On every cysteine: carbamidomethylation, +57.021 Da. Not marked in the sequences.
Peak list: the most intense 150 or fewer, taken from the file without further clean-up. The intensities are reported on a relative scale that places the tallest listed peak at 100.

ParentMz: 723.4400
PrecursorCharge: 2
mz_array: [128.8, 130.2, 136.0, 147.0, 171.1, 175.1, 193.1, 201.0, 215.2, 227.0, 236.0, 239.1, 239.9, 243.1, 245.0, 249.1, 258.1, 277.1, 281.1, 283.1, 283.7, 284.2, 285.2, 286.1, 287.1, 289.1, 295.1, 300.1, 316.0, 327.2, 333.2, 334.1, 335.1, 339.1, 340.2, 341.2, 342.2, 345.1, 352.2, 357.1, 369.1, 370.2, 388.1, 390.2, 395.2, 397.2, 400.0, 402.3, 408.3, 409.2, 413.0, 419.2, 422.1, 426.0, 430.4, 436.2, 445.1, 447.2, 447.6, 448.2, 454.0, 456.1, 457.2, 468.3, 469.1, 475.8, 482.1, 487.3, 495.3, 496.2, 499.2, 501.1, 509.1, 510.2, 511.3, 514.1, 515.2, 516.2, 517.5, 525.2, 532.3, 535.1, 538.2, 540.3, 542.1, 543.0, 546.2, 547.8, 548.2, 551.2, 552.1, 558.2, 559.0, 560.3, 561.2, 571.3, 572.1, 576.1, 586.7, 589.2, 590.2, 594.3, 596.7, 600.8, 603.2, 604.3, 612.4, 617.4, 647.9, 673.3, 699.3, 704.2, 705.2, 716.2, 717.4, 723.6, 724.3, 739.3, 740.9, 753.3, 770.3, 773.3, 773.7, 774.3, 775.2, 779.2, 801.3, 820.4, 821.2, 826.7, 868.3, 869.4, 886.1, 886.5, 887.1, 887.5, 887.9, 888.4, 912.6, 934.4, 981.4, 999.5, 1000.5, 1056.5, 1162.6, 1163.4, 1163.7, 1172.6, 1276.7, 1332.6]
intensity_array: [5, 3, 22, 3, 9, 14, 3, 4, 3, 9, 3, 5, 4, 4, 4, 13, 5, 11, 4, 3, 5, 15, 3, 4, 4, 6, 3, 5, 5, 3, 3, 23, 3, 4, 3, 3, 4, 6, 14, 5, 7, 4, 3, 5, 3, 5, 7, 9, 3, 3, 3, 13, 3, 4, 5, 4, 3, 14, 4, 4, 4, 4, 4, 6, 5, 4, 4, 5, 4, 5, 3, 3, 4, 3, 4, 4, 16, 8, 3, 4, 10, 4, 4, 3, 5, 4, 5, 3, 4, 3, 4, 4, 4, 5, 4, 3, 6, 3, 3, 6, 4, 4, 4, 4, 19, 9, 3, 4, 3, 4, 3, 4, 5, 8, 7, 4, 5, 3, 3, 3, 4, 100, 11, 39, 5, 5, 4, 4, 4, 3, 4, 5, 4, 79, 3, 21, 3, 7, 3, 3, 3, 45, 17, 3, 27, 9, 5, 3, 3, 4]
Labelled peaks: 175.1 y(1) +R; 603.2 y(5); 716.2 y(6) +I; 773.3 y(7) +G; 886.5 y(8) +L; 999.5 y(9) +L; 1162.6 y(10) +Y; 1332.6 y(12) +GL; 171.1 b(2) +LG; 284.2 b(3) +L; 447.2 b(4) +Y; 560.3 b(5) +L; 673.3 b(6) +L; 286.1 y(2)-H2O; 287.1 y(2)-NH3; 499.2 y(4)-NH3; 869.4 y(8)-NH3; 419.2 a(4); 532.3 a(5); 136.0 imm. Y; 604.3 y(5) M+1; 1000.5 y(9) M+1
Possible sequences:
- LGLYLLGISVLER [near certain, 99%]
Chemical formula: C68H116N16O18; Theoretical neutral mass: 1444.8654 Da; Mass error: +0.1 ppm; Matched intensity: 40%; Cleavages seen: 9 of 12; Order taken from the database: S9-E12

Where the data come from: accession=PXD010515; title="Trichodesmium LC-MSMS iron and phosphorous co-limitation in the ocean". This sample is of Trichodesmium erythraeum IMS101 origin. Digestion: trypsin. Spectra were acquired on Orbitrap Fusion. MS2 resolution: low (0.5 m/z tolerance).